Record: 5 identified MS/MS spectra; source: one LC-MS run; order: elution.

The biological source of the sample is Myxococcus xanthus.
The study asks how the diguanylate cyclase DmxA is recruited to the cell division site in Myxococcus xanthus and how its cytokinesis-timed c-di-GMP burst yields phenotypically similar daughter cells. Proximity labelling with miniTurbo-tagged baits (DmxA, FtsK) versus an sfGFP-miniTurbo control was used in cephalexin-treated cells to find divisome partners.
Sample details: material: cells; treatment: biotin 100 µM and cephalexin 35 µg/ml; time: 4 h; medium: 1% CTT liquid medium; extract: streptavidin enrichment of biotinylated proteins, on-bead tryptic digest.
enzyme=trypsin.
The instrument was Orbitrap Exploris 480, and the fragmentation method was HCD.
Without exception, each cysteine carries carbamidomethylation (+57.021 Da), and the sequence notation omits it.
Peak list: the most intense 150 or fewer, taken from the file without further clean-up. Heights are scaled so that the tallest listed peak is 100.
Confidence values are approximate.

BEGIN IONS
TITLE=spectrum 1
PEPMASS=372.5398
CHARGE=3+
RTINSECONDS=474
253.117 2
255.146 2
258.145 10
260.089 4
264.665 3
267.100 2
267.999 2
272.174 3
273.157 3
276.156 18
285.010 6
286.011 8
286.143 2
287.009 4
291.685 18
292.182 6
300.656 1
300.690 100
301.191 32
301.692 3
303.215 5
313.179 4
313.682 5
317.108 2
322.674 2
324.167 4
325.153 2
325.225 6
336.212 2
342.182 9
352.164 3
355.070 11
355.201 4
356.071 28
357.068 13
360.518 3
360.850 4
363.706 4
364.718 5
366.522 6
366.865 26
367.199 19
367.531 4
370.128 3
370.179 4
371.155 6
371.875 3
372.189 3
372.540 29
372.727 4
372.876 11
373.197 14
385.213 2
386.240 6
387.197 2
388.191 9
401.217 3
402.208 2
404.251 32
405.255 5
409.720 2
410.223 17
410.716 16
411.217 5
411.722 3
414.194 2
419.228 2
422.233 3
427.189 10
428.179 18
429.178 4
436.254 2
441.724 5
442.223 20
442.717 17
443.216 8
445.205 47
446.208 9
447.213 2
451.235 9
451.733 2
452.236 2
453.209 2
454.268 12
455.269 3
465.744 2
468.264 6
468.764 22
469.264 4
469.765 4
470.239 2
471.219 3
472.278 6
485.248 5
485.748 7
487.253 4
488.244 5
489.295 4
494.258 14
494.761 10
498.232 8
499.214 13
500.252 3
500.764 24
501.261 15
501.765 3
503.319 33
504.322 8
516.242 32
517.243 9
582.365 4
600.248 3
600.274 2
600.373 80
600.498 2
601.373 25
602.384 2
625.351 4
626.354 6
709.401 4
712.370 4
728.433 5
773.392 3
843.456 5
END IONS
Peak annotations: 276.156 y2; 404.251 y3; 503.319 y4; 600.373 y5; 300.690 y5++; 336.212 y6++; 728.433 y7; 364.718 y7++; 843.456 y8; 422.233 y8++; 465.744 y9++; 494.258 y10++; 273.157 b3; 388.191 b4; 445.205 b5; 516.242 b6; 712.370 b8; 485.248 b10++; 258.145 y2-H2O; 386.240 y3-H2O; 582.365 y5-H2O; 291.685 y5-H2O++; 292.182 y5-NH3++; 485.748 y10-NH3++; 255.146 b3-H2O; 370.179 b4-H2O; 427.189 b5-H2O; 428.179 b5-NH3; 498.232 b6-H2O; 499.214 b6-NH3; 488.244 a6; 366.865 p-NH3+++; 372.540 p+++; 260.089 int. GSD; 317.108 int. GSDG; 325.225 int. PVK; 454.268 int. PVKE; 301.191 y5++ M+1; 301.692 y5++ M+2; 367.199 p-NH3+++ M+1; 367.531 p-NH3+++ M+2; 372.876 p+++ M+1; 405.255 y3 M+1; 429.178 b5-NH3 M+1; 446.208 b5 M+1; 447.213 b5 M+2; 455.269 int. PVKE M+1; 494.761 y10++ M+1; 504.322 y4 M+1; 517.243 b6 M+1; 601.373 y5 M+1
Plausible peptides:
1. KGSDGAPVKEK (confidence 0.99)
Modified residues: none
Theoretical neutral mass: 1114.5982 Da
Precursor error: -0.6 ppm

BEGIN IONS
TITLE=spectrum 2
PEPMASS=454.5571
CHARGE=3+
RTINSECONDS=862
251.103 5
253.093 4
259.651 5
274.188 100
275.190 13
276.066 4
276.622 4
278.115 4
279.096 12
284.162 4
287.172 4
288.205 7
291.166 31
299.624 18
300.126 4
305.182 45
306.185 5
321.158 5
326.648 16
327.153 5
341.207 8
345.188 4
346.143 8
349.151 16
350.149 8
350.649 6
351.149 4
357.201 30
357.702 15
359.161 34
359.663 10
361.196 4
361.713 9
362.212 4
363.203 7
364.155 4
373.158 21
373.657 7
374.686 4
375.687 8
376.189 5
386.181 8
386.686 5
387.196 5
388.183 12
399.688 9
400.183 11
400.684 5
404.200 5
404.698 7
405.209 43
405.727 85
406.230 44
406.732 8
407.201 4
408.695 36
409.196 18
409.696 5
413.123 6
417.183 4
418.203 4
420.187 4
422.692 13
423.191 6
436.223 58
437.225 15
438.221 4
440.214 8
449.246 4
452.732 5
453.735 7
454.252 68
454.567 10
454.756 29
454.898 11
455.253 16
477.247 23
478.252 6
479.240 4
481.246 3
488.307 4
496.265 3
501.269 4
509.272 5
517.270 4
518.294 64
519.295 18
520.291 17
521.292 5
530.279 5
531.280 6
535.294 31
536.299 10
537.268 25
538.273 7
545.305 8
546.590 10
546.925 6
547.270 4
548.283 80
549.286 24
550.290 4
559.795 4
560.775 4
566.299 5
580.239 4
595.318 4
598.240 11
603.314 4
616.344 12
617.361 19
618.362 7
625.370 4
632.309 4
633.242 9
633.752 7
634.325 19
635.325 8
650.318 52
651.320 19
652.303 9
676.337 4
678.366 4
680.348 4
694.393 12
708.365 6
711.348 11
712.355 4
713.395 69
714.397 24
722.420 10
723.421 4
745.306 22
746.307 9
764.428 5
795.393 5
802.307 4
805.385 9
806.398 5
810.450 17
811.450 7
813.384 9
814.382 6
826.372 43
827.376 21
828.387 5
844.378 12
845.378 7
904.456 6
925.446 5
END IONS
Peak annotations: 291.166 y3; 405.209 y4; 518.294 y5; 259.651 y5++; 617.361 y6; 764.428 y7; 598.240 b5; 299.624 b5++; 745.306 b6; 373.158 b6++; 844.378 b7; 422.692 b7++; 479.240 b8++; 387.196 y4-H2O; 388.183 y4-NH3; 501.269 y5-NH3; 364.155 b6-H2O++; 826.372 b7-H2O; 413.123 int. HCD; 300.126 b5++ M+1; 373.657 b6++ M+1; 423.191 b7++ M+1; 519.295 y5 M+1; 618.362 y6 M+1; 746.307 b6 M+1; 827.376 b7-H2O M+1; 845.378 b7 M+1
Plausible peptides:
1. GKHCDFVINSGK (confidence 0.90)
Modified residues: only the fixed ones
Theoretical neutral mass: 1360.6558 Da
Precursor error: -4.6 ppm

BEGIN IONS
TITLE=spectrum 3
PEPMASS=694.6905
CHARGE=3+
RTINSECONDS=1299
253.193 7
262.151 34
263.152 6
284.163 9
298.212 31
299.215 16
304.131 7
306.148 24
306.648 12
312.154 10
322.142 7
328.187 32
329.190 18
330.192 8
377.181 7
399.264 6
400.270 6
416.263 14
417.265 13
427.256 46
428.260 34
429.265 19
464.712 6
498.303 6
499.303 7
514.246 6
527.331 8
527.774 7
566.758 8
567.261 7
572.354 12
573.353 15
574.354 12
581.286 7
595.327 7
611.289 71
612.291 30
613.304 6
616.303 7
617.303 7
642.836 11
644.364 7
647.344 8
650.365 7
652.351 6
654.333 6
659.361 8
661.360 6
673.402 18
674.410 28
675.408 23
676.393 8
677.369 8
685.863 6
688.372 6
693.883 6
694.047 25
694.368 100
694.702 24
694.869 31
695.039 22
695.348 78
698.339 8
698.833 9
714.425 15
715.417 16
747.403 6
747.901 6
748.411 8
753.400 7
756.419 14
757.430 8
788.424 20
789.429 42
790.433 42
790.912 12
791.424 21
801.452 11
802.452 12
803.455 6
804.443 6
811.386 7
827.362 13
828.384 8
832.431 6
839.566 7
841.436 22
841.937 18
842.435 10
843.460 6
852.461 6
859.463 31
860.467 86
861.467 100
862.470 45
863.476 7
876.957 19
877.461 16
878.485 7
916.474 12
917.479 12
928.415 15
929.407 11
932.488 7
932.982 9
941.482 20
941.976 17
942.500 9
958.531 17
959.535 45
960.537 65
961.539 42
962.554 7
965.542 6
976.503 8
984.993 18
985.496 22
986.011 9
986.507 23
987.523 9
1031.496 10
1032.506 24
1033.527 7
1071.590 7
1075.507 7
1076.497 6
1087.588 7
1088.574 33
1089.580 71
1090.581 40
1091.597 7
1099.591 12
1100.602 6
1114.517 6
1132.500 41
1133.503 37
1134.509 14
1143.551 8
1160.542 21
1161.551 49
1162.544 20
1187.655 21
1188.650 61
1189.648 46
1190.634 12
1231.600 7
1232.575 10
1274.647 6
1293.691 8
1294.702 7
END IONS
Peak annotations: 659.361 y5; 756.419 y6; 986.507 y8; 1099.591 y9; 1293.691 y11; 647.344 y11++; 747.403 y13++; 790.912 y14++; 841.436 y15++; 876.957 y16++; 941.482 y17++; 984.993 y18++; 832.431 y15-H2O++; 932.488 y17-H2O++; 932.982 y17-NH3++; 312.154 b3-H2O; 747.901 y13++ M+1; 841.937 y15++ M+1; 842.435 y15++ M+2; 877.461 y16++ M+1; 941.976 y17++ M+1; 985.496 y18++ M+1; 1100.602 y9 M+1; 1294.702 y11 M+1
Plausible peptides:
1. LSEATSSIGHITEPLYHAR (confidence 0.90)
Modified residues: none
Theoretical neutral mass: 2081.0542 Da
Precursor error: -2.2 ppm
Further peaks fit a co-eluting peptide: LLEDDSPELLSR, 2+, precursor 693.86. Ions: 262.151 y2; 801.452 y7; 916.474 y8; 1031.496 y9; 1160.542 y10

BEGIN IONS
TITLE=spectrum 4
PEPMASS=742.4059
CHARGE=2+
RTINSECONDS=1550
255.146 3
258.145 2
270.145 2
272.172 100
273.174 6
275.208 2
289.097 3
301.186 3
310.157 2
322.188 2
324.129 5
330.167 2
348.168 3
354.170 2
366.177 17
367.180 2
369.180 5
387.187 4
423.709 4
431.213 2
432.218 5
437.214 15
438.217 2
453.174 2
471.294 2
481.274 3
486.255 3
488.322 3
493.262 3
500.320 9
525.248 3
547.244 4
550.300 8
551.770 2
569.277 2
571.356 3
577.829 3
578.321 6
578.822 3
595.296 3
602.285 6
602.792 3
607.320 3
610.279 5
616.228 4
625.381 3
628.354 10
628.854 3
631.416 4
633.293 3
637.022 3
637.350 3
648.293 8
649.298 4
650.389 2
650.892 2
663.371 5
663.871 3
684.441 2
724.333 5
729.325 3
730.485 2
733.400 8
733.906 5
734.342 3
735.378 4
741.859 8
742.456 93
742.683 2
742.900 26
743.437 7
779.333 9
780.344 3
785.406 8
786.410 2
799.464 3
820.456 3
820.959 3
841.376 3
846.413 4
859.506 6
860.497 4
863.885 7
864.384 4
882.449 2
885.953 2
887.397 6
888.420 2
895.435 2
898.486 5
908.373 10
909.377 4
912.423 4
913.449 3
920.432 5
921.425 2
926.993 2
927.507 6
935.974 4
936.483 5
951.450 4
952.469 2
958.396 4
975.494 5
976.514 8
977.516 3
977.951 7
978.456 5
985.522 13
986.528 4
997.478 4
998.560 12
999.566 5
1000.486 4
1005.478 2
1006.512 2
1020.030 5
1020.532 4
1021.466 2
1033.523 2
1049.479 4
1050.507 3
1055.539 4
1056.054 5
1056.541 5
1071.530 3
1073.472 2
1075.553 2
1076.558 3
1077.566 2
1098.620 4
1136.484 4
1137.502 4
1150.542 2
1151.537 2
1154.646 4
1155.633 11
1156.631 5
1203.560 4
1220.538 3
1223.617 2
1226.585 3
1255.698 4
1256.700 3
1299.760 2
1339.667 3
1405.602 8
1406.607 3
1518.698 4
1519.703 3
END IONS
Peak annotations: 488.322 y4; 625.381 y5; 785.406 y6; 898.486 y7; 985.522 y8; 493.262 y8++; 1098.620 y9; 1155.633 y10; 578.321 y10++; 663.371 y12++; 471.294 y4-NH3; 481.274 b6-H2O; 733.400 p-H2O++; 578.822 y10++ M+1; 663.871 y12++ M+1; 733.906 p-H2O++ M+1; 786.410 y6 M+1; 986.528 y8 M+1; 1156.631 y10 M+1
Plausible peptides:
1. GTGLGLSICHSLIR (confidence 0.90)
Modified residues: only the fixed ones
Theoretical neutral mass: 1482.7977 Da
Precursor error: -0.3 ppm
Further peaks fit a co-eluting peptide: DLHALGQFDGTALYEHADPR, 3+, precursor 742.69. Ions: 272.172 y2; 366.177 b3; 437.214 b4; 550.300 b5; 595.296 y5; 607.320 b6; 724.333 y6; 735.378 b7; 882.449 b8; 887.397 y7; 997.478 b9; 1000.486 y8; 1226.585 b12; 1339.667 b13

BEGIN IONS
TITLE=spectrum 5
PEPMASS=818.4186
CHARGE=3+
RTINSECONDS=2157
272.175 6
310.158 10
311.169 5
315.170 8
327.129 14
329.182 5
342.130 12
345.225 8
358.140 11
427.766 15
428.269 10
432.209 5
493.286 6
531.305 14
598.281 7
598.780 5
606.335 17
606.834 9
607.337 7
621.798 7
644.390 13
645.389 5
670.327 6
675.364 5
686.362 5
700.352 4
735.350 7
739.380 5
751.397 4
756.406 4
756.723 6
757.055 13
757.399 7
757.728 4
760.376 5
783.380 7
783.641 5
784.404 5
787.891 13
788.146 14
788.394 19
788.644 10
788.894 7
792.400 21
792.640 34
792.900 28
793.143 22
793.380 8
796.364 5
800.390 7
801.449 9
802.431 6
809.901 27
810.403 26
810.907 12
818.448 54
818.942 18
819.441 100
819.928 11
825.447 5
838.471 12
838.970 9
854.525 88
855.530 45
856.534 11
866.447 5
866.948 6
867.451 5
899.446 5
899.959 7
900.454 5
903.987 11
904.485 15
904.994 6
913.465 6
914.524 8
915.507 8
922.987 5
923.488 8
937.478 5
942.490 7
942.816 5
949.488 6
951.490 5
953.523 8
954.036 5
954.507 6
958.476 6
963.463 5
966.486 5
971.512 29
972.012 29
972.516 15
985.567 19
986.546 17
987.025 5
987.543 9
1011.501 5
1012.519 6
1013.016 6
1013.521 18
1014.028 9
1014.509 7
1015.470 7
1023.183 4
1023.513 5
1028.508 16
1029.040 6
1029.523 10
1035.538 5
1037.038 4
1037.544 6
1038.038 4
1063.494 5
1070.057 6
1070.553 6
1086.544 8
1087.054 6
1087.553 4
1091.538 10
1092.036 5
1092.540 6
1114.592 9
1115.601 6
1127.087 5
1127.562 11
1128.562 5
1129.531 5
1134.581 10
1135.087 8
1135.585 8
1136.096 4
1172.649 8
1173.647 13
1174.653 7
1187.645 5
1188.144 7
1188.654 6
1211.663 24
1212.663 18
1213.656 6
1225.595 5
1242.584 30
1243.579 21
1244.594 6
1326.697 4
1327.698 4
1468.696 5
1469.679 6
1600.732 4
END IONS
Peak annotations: 345.225 y3; 531.305 y4; 644.390 y5; 854.525 y7; 427.766 y7++; 985.567 y8; 493.286 y8++; 1211.663 y10; 606.335 y10++; 1326.697 y11; 800.390 b7; 913.465 b8; 1028.508 b9; 1127.562 b10; 1242.584 b11; 621.798 b11++; 670.327 b12++; 1468.696 b13; 342.130 int. DPE; 428.269 y7++ M+1; 606.834 y10++ M+1; 607.337 y10++ M+2; 645.389 y5 M+1; 855.530 y7 M+1; 856.534 y7 M+2; 1128.562 b10 M+1; 1212.663 y10 M+1; 1243.579 b11 M+1; 1244.594 b11 M+2; 1327.698 y11 M+1
Plausible peptides:
1. INGEEKELDVDPEMPLLWAVR (confidence 0.99)
Modified residues: none
Theoretical neutral mass: 2452.2308 Da
Precursor error: +1.3 ppm